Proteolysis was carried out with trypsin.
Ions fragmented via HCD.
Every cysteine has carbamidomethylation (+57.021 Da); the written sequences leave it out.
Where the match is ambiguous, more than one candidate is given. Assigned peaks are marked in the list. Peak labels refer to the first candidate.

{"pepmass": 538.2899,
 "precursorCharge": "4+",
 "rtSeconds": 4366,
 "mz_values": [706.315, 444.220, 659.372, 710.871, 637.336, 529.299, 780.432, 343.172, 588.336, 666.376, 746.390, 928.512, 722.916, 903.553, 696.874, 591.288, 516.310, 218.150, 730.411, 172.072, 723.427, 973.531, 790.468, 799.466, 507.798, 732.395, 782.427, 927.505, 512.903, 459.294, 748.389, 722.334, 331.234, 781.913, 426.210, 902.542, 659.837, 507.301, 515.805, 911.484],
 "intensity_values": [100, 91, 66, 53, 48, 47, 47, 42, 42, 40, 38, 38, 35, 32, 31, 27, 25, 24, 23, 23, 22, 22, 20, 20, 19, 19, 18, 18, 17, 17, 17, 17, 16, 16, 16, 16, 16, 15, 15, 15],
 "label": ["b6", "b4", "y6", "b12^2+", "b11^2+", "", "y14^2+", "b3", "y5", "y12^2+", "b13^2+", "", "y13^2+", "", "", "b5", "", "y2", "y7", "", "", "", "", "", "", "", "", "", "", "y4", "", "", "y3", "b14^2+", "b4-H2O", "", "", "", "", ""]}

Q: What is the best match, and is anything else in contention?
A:
  RADTFDLQRIGFAAEQLAK 99%

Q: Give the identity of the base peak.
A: The identity of the m/z 706.315 peak is b6: the first 6 residues (RADTFD), charge 1+.

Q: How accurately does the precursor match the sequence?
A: The calculated value is m/z 538.2893, and the resulting error is +1.2 ppm.

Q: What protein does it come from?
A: Dolichyl-diphosphooligosaccharide--protein glycosyltransferase subunit TUSC3 (TUSC3, Q13454), residues 162 to 180.